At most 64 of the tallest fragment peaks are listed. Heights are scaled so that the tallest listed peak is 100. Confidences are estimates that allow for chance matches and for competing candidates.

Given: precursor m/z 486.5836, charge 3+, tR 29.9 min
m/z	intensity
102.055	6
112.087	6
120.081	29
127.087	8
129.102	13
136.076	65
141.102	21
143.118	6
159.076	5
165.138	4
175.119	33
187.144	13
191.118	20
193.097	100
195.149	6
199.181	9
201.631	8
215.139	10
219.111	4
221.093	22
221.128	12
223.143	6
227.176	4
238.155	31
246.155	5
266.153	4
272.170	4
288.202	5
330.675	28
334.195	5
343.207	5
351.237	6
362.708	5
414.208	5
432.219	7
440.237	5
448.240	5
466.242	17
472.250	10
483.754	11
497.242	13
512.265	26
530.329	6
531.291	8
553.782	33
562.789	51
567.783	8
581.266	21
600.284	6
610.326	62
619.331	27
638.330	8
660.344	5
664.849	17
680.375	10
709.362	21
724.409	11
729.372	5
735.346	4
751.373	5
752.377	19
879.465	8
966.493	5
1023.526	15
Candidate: GYLTGSGLKDYQR [99%]
Backbone bonds with an ion: 9 of 12
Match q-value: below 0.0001
Species: Frankia alni
Precursor neutral mass: 1456.729 Da
Order not shown by the fragments: G1-Y2, G7-L8, Y11-Q12
Interpreted peaks:
- 175.12: y1 +R
- 466.24: y3 +YQ
- 581.27: y4 +D
- 709.36: y5 +K
- 879.47: y7 +GL
- 440.24: y7 2+
- 966.49: y8 +S
- 483.75: y8 2+
- 1023.53: y9 +G
- 512.27: y9 2+
- 562.79: y10 2+ +T
- 619.33: y11 2+ +L
- 221.09: b2 +GY
- 553.78: y10-H2O 2+
- 610.33: y11-H2O 2+
- 193.10: a2
- 729.37: precursor 2+
- 159.08: int. TG
- 187.14: int. LT-CO
- 215.14: int. LT
- 112.09: immonium R-NH3
- 136.08: immonium Y

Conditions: The sample is from Frankia alni ACN14a. Sample details: strain: ACN14a. Protease used: trypsin. Measurements were performed with Q Exactive as the instrument.